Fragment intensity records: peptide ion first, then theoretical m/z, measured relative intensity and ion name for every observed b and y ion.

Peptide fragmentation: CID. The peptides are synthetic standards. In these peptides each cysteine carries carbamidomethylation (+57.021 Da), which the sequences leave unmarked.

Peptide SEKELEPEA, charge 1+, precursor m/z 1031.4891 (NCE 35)
316.150 17 = y3
345.177 7 = b3
445.193 9 = y4
474.219 75 = b4
558.277 14 = y5
587.304 92 = b5
687.320 2 = y6
716.346 1000 = b6
813.399 30 = b7
815.415 72 = y7
942.441 116 = b8
944.457 1 = y8

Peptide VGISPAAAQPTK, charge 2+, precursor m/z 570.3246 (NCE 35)
248.160 6 = y2
270.181 54 = b3
343.695 3 = y7²⁺
345.213 159 = y3
357.213 161 = b4
392.222 203 = y8²⁺
435.738 239 = y9²⁺
454.266 16 = b5
473.272 52 = y4
492.280 82 = y10²⁺
520.790 31 = y11²⁺
525.303 30 = b6
544.309 87 = y5
596.340 38 = b7
615.346 68 = y6
667.377 55 = b8
686.383 56 = y7
783.436 1000 = y8
795.436 156 = b9
870.468 451 = y9
892.489 5 = b10
983.552 26 = y10
993.536 26 = b11
1040.573 28 = y11

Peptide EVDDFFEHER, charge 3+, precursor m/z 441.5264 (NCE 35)
175.119 9 = y1
221.114 12 = y3²⁺
229.118 5 = b2
285.635 50 = y4²⁺
304.162 5 = y2
344.145 2 = b3
359.169 601 = y5²⁺
432.704 474 = y6²⁺
441.220 6 = y3
459.172 2 = b4
490.217 274 = y7²⁺
547.731 1000 = y8²⁺
570.263 6 = y4
597.265 4 = y9²⁺
717.331 1 = y5
864.400 3 = y6